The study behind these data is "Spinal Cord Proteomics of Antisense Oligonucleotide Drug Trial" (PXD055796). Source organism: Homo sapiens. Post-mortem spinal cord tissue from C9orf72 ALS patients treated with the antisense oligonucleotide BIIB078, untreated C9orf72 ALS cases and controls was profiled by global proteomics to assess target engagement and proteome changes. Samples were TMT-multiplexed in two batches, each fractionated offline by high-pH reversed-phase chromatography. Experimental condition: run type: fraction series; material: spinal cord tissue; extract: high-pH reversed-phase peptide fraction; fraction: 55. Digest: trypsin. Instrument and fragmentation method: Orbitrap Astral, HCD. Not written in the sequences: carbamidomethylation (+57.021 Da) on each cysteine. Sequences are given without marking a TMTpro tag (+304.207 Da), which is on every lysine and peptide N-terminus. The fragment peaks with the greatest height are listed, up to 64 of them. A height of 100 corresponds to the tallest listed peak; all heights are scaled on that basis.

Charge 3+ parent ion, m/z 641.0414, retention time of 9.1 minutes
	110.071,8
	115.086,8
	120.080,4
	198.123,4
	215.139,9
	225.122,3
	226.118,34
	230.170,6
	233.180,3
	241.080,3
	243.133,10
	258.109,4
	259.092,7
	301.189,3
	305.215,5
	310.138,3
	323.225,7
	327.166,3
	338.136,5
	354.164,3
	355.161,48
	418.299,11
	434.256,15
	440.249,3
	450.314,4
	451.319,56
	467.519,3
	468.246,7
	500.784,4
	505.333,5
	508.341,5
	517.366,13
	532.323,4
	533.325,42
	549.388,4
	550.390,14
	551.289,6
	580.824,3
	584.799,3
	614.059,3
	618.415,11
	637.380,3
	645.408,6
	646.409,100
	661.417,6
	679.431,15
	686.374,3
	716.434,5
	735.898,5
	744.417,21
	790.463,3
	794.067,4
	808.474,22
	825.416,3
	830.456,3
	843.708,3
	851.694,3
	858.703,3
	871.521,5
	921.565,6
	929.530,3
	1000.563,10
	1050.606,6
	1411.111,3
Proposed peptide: EVIPQEIEEVK, very high, 99%
Modified residues: only the fixed ones; Formula: C74[13C]14H147N15[15N]4O27; Precursor mass error: -2.1 ppm; Matched intensity: 71%; Backbone bonds with an ion: 9 of 10; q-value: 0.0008
Annotated peaks:
	110.071,8 [?]
	115.086,8 [?]
	120.080,4 [?]
	198.123,4 [PQ-CO internal]
	215.139,9 [EI-CO internal]
	225.122,3 [EI-H2O internal]
	226.118,34 [PQ internal]
	230.170,6 [?]
	233.180,3 [?]
	241.080,3 [EE-H2O internal]
	243.133,10 [EI internal]
	258.109,4 [QE internal]
	259.092,7 [EE internal]
	301.189,3 [?]
	305.215,5 [whole tag]
	310.138,3 [?]
	323.225,7 [?]
	327.166,3 [?]
	338.136,5 [?]
	354.164,3 [?]
	355.161,48 [PQE internal]
	418.299,11 [?]
	434.256,15 [b1]
	440.249,3 [?]
	450.314,4 [?]
	451.319,56 [y1]
	467.519,3 [?]
	468.246,7 [IPQE internal]
	500.784,4 [?]
	505.333,5 [a2]
	508.341,5 [?]
	517.366,13 [?]
	532.323,4 [?]
	533.325,42 [b2]
	549.388,4 [?]
	550.390,14 [y2]
	551.289,6 [?]
	580.824,3 [y7-H2O^2]
	584.799,3 [?]
	614.059,3 [?]
	618.415,11 [a3]
	637.380,3 [?]
	645.408,6 [?]
	646.409,100 [b3]
	661.417,6 [y3-H2O]
	679.431,15 [y3]
	686.374,3 [?]
	716.434,5 [?]
	735.898,5 [?]
	744.417,21 [?]
	790.463,3 [y4-H2O]
	794.067,4 [?]
	808.474,22 [y4]
	825.416,3 [?]
	830.456,3 [?]
	843.708,3 [?]
	851.694,3 [?]
	858.703,3 [?]
	871.521,5 [b5]
	921.565,6 [y5]
	929.530,3 [?]
	1000.563,10 [b6]
	1050.606,6 [y6]
	1411.111,3 [?]